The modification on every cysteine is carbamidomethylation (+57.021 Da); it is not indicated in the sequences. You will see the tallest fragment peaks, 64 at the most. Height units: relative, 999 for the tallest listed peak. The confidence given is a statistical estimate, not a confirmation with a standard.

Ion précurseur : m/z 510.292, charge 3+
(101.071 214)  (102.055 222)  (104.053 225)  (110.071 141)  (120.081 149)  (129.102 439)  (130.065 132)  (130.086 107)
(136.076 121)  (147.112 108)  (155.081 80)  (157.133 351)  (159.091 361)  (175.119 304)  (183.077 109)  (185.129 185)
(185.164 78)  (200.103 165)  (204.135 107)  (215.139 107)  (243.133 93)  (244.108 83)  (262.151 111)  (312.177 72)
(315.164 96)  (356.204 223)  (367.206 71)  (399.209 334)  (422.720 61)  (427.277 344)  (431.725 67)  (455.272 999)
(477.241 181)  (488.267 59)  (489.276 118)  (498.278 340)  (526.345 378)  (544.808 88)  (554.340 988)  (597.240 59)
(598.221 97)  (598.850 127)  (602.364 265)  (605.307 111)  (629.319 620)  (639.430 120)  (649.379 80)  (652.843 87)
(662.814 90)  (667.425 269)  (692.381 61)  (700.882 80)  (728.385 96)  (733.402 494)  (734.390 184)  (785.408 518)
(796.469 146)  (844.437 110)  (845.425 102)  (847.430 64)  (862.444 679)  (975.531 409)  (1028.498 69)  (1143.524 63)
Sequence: RAAGVVLEMIREGK
Confidence: 99%
Also possible: none in contention
Modified residues: none
Molecular formula: C65H117N21O19S
Theoretical neutral mass: 1527.8555 Da
Explained intensity: 57%
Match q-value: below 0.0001
Protein: RuvB-like 2 (RUVBL2, Q9Y230)
Residues: 54-67
Protein's organism: Homo sapiens
Neutral mass: 1527.854 Da
Residues the ladder does not order: R1-G4
Annotation:
(101.071 214)(?)  (102.055 222)(imm E)  (104.053 225)(imm M)  (110.071 141)(?)  (120.081 149)(?)  (129.102 439)(y1-H2O)  (130.065 132)(?)  (130.086 107)(y1-NH3)
(136.076 121)(?)  (147.112 108)(y1)  (155.081 80)(?)  (157.133 351)(?)  (159.091 361)(?)  (175.119 304)(?)  (183.077 109)(?)  (185.129 185)(?)
(185.164 78)(?)  (200.103 165)(internal-AAG)  (204.135 107)(y2)  (215.139 107)(internal-LE-CO)  (243.133 93)(internal-LE)  (244.108 83)(?)  (262.151 111)(?)  (312.177 72)(?)
(315.164 96)(y3-H2O)  (356.204 223)(b4)  (367.206 71)(y6 2+)  (399.209 334)(?)  (422.720 61)(y7-H2O 2+)  (427.277 344)(a5)  (431.725 67)(y7 2+)  (455.272 999)(b5)
(477.241 181)(?)  (488.267 59)(y8 2+)  (489.276 118)(y4)  (498.278 340)(?)  (526.345 378)(a6)  (544.808 88)(?)  (554.340 988)(b6)  (597.240 59)(?)
(598.221 97)(?)  (598.850 127)(b11 2+)  (602.364 265)(y5)  (605.307 111)(?)  (629.319 620)(?)  (639.430 120)(a7)  (649.379 80)(?)  (652.843 87)(?)
(662.814 90)(?)  (667.425 269)(b7)  (692.381 61)(?)  (700.882 80)(?)  (728.385 96)(?)  (733.402 494)(y6)  (734.390 184)(?)  (785.408 518)(?)
(796.469 146)(b8)  (844.437 110)(y7-H2O)  (845.425 102)(y7-NH3)  (847.430 64)(?)  (862.444 679)(y7)  (975.531 409)(y8)  (1028.498 69)(?)  (1143.524 63)(?)

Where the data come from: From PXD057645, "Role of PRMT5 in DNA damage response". The sample was prepared from Homo sapiens. Recorded for this sample: treatment: untreated. The protease here was trypsin. Mass spectrometer Orbitrap Exploris 240, fragmentation HCD.